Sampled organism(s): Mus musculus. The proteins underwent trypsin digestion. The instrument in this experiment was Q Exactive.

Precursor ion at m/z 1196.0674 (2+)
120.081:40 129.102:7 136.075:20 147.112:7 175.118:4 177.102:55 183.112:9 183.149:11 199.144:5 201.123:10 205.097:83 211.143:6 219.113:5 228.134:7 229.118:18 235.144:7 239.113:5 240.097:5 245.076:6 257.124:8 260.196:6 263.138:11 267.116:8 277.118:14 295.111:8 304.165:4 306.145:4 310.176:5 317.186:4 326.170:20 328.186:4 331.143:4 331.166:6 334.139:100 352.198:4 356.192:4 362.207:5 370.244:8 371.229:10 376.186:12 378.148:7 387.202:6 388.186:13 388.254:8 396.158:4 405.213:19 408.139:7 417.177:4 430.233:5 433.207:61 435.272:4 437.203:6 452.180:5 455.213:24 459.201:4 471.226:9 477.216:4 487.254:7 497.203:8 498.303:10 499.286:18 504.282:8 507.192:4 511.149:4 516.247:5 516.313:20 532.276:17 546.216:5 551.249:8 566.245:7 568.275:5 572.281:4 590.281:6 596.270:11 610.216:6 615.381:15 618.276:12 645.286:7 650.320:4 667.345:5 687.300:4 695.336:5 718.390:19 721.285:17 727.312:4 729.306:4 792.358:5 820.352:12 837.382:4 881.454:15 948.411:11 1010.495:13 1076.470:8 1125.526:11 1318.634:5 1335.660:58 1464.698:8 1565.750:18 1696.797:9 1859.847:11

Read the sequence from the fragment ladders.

Precursor record: m/z 1196.0674 | charge 2+ | neutral mass 2390.120 Da.

From the C-terminus, the y series, with water plus one proton (19.018) as its origin:
y1 147.112: +128.094 = K
y2 260.196: +113.084 = L/I
y3 388.254: +128.058 = Q
y4 516.313: +128.059 = Q
y5 615.381: +99.068 = V
y6 718.390: +103.009 = C
y7 881.454: +163.064 = Y
y8 1010.495: +129.041 = E
y9 1125.526: +115.031 = D
y11 1335.660: +210.134 = perhaps L/I + P (order unknown)
y12 1464.698: +129.038 = E
y13 1565.750: +101.052 = T
y14 1696.797: +131.047 = M
y15 1859.847: +163.050 = Y
Intact peptide (MH+) less the final y ion: 531.28 = a gap (residues unknown)

Reading the b ions from the N-terminus, with a proton (1.007) as the start:
b2 205.097: +204.090 = perhaps F + G (order unknown)
b3 334.139: +129.042 = E
b4 433.207: +99.068 = V
b5 532.276: +99.069 = V
b6 695.336: +163.060 = Y

Sequence with mass gaps: [204.090 Da]EVVYMTE[210.134 Da]DEYCVQQLK. L stands for leucine or isoleucine, which have the same mass.

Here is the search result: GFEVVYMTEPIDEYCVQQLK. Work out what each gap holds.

- GF: calculated 204.090, observed 204.090
- PI: calculated 210.137, observed 210.134
The peptide's calculated mass is 2390.117 Da.

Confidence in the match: near certain, 99%
Ions assigned: 120.081 [imm. F], 129.102 [y1-H2O], 136.075 [imm. Y], 147.112 [y1], 177.102 [a2], 183.149 [int(PI-CO)], 199.144 [int(VV)], 201.123 [int(EV-CO)], 205.097 [b2], 211.143 [int(PI)], 228.134 [int(VQ)], 229.118 [int(EV)], 235.144 [int(VY-CO)], 245.076 [int(DE)], 257.124 [int(QQ)], 260.196 [y2], 263.138 [int(VY)], 267.116 [int(YM-CO)], 277.118 [int(FE)], 295.111 [int(YM)], 306.145 [a3], 310.176 [int(EVV-H2O)], 326.170 [int(PID)], 328.186 [int(EVV)], 331.143 [int(CVQ)], 334.139 [b3], 356.192 [int(VQQ)], 362.207 [int(VVY)], 370.244 [y3-H2O], 371.229 [y3-NH3], 376.186 [int(FEV)], 378.148 [int(YMT-H2O)], 388.254 [y3], 396.158 [int(YMT)], 405.213 [a4], 408.139 [int(DEY)], 433.207 [b4], 455.213 [int(EPID)], 459.201 [int(CVQQ)], 498.303 [y4-H2O], 499.286 [y4-NH3], 504.282 [a5], 511.149 [int(DEYC)], 516.313 [y4], 532.276 [b5], 615.381 [y5], 618.276 [int(PIDEY)], 667.345 [a6], 695.336 [b6], 718.390 [y6], 721.285 [int(PIDEYC)], 881.454 [y7], 1010.495 [y8], 1125.526 [y9], 1318.634 [y11-NH3], 1335.660 [y11], 1464.698 [y12], 1565.750 [y13], 1696.797 [y14], 1859.847 [y15]